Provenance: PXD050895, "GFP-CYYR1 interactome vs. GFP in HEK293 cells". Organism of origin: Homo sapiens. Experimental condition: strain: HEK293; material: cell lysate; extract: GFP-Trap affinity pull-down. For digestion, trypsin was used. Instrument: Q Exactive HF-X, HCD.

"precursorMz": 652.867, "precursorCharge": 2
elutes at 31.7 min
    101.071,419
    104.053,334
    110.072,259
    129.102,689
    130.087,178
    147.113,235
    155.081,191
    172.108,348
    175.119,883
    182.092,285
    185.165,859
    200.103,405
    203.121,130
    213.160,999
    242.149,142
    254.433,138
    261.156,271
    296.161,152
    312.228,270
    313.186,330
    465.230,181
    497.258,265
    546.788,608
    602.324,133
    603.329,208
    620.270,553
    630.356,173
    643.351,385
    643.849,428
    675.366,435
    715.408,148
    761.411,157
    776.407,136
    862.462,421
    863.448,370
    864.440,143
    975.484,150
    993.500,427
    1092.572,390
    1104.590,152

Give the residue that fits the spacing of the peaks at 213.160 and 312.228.
The gap equals 99.068 and corresponds to valine (V), which has a residue mass of 99.068.

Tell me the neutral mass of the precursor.
1303.719 Da, from (m/z − 1.00728) × 2.

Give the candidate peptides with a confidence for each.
{"VIVMTTKEVER": "98%"}

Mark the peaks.
b2 213.16
y1 175.12
a2 185.17
y9 2+ 546.79
y8 993.50
y7 862.46
y9 1092.57
Imm-M 104.05
b3 312.23
y8 2+ 497.26
y10 2+ 603.33
y6 761.41
y8-H2O 975.48
Likely also present: QALQSTPLGSSSK, 2+, precursor 652.35. Ions: y1 147.11, b2 200.10, b3 313.19, y5 465.23, y7 675.37, y9 863.45, y11 1104.59